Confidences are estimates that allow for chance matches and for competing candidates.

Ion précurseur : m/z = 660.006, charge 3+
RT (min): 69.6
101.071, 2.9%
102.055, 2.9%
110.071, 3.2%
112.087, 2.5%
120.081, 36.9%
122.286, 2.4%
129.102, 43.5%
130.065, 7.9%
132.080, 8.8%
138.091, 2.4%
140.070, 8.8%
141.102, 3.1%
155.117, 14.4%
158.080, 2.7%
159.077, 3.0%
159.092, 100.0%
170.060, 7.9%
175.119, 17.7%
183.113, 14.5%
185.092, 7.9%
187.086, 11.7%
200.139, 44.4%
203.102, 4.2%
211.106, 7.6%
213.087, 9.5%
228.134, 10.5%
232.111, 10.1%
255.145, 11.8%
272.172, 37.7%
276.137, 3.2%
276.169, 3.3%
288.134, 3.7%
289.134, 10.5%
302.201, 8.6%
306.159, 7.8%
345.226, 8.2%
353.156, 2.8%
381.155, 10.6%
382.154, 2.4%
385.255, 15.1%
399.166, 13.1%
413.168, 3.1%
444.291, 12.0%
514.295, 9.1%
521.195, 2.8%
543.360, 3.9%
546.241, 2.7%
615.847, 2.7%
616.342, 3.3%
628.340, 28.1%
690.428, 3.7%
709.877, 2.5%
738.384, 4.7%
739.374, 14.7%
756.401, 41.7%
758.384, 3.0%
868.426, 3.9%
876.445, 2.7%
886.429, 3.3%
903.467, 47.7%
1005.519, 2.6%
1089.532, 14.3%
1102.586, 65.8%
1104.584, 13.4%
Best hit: NLNDSGFKPGEEFVVAVR - 99%
Mods: none; Chemical formula: C88H136N24O28; Monoisotopic mass: 1976.9956 Da; Share of listed intensity explained: 27%; Backbone bonds with an ion: 9 of 17; From protein: Uncharacterized protein (PHATRDRAFT_48468, B7G789); Protein's organism: Phaeodactylum tricornutum; Observed mass: 1976.996 Da; Residues whose order the peaks leave open: N1-L2, N3-F7, G10-E12, A16-V17
Ions assigned: 175.119 -> y1, 345.226 -> y3, 444.291 -> y4, 543.360 -> y5, 690.428 -> y6, 1005.519 -> y9, 1102.586 -> y10, 615.847 -> y11++, 228.134 -> b2, 211.106 -> b2-NH3, 200.139 -> a2, 413.168 -> int. PGEE, 102.055 -> immonium E, 112.087 -> immonium R-NH3, 120.081 -> immonium F

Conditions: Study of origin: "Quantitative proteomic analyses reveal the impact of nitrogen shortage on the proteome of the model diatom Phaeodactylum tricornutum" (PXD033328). The sample originates from Phaeodactylum tricornutum. The study provides a reference proteome of the model diatom Phaeodactylum tricornutum under nitrogen shortage. Cells were grown for 7 days in triplicate flasks in nitrogen-rich (10N10P) or nitrate-free (00N10P) artificial seawater medium, and proteomes were compared by label-free quantitative proteomics. Recorded for this sample: strain: Pt1 CCMP2561; material: cells; time: 7 days. The peptides come from proteins digested with trypsin. Instrument and fragmentation method: Q Exactive HF, HCD.